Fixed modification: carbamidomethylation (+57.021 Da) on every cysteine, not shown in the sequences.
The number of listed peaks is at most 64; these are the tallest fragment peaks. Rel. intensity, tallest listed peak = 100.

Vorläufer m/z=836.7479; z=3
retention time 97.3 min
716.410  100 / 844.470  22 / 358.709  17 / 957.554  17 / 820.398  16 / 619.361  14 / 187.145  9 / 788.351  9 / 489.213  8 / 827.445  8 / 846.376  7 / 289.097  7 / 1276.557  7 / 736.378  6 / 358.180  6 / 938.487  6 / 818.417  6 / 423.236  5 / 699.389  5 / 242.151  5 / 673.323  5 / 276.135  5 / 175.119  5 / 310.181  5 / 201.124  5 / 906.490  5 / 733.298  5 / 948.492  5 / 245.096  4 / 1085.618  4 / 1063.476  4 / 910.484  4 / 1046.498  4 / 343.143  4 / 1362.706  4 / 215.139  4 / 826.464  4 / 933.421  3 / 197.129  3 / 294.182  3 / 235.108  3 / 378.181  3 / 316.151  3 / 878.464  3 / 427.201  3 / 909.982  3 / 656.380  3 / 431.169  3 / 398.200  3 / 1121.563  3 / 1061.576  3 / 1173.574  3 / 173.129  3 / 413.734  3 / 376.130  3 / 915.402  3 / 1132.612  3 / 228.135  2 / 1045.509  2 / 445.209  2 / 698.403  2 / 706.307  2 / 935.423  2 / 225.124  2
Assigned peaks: 175.119 is y1 +R | 423.236 is y3 +TF | 619.361 is y5 +PV | 310.181 is y5²⁺ | 716.410 is y6 +P | 358.709 is y6²⁺ | 844.470 is y7 +Q | 957.554 is y8 +L | 1085.618 is y9 +Q | 201.124 is b2 +LS | 489.213 is b4 +CQ | 733.298 is b6 +PM(+15.99) | 933.421 is b8 +LS | 1046.498 is b9 +L | 1276.557 is b11 +DD | 698.403 is y6-H2O | 699.389 is y6-NH3 | 826.464 is y7-H2O | 827.445 is y7-NH3 | 413.734 is y7-H2O²⁺ | 343.143 is b3-H2O | 915.402 is b8-H2O | 173.129 is a2 | 197.129 is internal-PV | 242.151 is internal-QL | 245.096 is internal-PM(+15.99) | 276.135 is internal-FQ | 289.097 is internal-CQ | 294.182 is internal-PPV | 316.151 is internal-SLD | 358.180 is internal-PM(+15.99)L | 376.130 is internal-SCQ | 673.323 is internal-PM(+15.99)LSLD
Ranking:
1. LSCQPM(+15.99)LSLDDFQLQPPVTFR (prob. 0.99)
Modified residues: oxidation on M6 | Formula: C111H174N28O34S2 | Calculated mass: 2507.2189 Da | Intensity explained: 69% | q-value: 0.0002 | Species: Homo sapiens | Observed mass: 2507.222 Da

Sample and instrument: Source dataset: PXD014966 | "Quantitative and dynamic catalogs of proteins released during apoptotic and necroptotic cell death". Sample source (organism): Homo sapiens. Sample conditions: time: 1 h; method: label-free. Digest: trypsin. For these spectra the fragmentation method was HCD.